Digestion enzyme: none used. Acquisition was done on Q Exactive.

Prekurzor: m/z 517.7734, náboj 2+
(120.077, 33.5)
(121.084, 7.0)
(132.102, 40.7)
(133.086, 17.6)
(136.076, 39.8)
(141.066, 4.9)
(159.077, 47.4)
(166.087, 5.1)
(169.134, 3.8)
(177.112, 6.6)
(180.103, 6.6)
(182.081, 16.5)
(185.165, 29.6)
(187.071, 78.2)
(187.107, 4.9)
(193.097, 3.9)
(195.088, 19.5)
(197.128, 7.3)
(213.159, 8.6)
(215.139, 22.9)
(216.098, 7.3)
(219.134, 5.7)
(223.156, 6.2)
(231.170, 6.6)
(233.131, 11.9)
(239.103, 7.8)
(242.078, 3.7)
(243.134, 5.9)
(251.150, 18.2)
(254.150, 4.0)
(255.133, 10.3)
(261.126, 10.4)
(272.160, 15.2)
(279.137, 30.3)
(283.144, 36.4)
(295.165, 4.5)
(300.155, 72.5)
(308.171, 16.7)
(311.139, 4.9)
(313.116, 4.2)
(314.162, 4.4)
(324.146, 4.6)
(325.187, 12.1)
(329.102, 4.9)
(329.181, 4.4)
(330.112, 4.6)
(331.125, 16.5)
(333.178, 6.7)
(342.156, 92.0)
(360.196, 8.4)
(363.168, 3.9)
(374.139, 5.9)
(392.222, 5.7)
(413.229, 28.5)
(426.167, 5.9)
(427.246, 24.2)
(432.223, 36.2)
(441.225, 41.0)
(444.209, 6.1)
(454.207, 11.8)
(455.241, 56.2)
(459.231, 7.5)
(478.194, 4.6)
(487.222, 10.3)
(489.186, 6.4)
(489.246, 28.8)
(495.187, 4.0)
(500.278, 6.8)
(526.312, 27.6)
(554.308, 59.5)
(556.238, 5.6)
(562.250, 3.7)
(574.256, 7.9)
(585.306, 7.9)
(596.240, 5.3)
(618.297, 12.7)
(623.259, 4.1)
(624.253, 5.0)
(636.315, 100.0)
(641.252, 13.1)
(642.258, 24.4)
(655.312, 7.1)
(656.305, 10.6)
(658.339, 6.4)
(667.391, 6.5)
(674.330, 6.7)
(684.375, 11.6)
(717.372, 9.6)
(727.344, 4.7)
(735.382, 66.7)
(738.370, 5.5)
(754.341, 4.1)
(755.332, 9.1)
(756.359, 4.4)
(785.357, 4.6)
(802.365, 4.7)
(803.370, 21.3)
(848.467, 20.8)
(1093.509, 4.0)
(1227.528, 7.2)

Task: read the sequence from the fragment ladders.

With a charge of 2+, the precursor at m/z 517.7734 amounts to 1033.532 Da as a neutral molecule.

From the C-terminus, the y series, with water plus one proton (19.018) as its origin:
y1 182.081: +163.063 = Y
y2 295.165: +113.084 = L/I
y3 432.223: +137.058 = H
y4 489.246: +57.023 = G
y5 636.315: +147.069 = F
y6 735.382: +99.067 = V
y7 848.467: +113.085 = L/I
Remainder from the last y ion to MH+: 186.07 = tentatively W, or A + D, or E + G, order unknown

Beginning at a proton (1.007), read the b ions from the N-terminus:
b 187.071: +186.064 = tentatively W, or A + D, or E + G, order unknown
b 300.155: +113.084 = L/I

Together the steps give [186.064 Da]LVFGHLY, with each open stretch written as its mass. L is written for L/I.

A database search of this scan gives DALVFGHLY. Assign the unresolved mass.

- DA: calculated 186.064, observed 186.064
The peptide's calculated mass is 1033.523 Da.

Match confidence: 0.99
Fragment assignments:
- y1, 182.081
- y2, 295.165
- y3, 432.223
- y4, 489.246
- y5, 636.315
- y6, 735.382
- y7, 848.467
- b2, 187.071
- b3, 300.155
- b6-H2O, 585.306
- a2, 159.077
- a3, 272.160
- int. GHL, 308.171
- int. FGH, 342.156
- int. VFGH, 441.225
- int. FGHL, 455.241
- imm Y, 136.076